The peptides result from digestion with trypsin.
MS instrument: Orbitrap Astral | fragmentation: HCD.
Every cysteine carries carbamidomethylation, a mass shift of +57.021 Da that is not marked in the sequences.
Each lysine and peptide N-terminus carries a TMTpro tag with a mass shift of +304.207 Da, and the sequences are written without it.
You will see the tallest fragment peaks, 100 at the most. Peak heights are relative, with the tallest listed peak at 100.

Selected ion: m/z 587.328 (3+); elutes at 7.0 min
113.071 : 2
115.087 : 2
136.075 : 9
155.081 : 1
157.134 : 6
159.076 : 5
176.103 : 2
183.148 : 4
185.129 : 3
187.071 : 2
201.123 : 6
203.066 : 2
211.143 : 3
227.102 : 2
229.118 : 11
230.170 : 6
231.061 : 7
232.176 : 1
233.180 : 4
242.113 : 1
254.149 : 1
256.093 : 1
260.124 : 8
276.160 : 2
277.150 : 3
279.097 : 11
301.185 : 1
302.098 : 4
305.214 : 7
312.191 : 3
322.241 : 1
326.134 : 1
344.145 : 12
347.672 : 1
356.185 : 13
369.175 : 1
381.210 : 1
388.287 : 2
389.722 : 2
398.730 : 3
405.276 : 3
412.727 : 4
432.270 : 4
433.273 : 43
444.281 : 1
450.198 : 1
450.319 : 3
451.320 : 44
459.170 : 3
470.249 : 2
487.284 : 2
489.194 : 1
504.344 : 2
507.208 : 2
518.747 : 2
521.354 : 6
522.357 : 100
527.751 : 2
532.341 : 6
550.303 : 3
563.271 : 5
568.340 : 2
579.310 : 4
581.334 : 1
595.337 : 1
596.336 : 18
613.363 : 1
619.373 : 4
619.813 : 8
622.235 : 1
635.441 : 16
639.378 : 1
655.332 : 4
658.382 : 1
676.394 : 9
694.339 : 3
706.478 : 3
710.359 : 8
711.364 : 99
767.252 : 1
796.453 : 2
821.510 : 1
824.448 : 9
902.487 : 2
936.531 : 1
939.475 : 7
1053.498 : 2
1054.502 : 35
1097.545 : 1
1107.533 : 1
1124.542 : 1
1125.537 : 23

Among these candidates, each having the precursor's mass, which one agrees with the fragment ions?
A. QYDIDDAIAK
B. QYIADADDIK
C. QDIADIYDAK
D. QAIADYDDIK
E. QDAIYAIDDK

A; QYDIDDAIAK.

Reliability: 99%
Ions assigned:
522.357	y2
711.364	b3
451.320	y1
433.273	b1
1054.502	b6
1125.537	b7
596.336	b2
635.441	y3
344.145	int(DID)
279.097	int(YD)
229.118	int(DI)
824.448	b4
136.075	imm Y
939.475	b5
305.214	whole tag
231.061	int(DD)
201.123	int(DI-CO)
157.134	int(AI-CO)
159.076	int(DA-CO)
579.310	b2-NH3
302.098	int(DDA)
405.276	a1
694.339	b3-NH3
185.129	int(AI)
706.478	y4
459.170	int(DIDD)
507.208	int(YDID)
504.344	y2-H2O
568.340	a2
203.066	int(DD-CO)
187.071	int(DA)
796.453	a4
1097.545	a7
1107.533	b7-H2O
821.510	y5
936.531	y6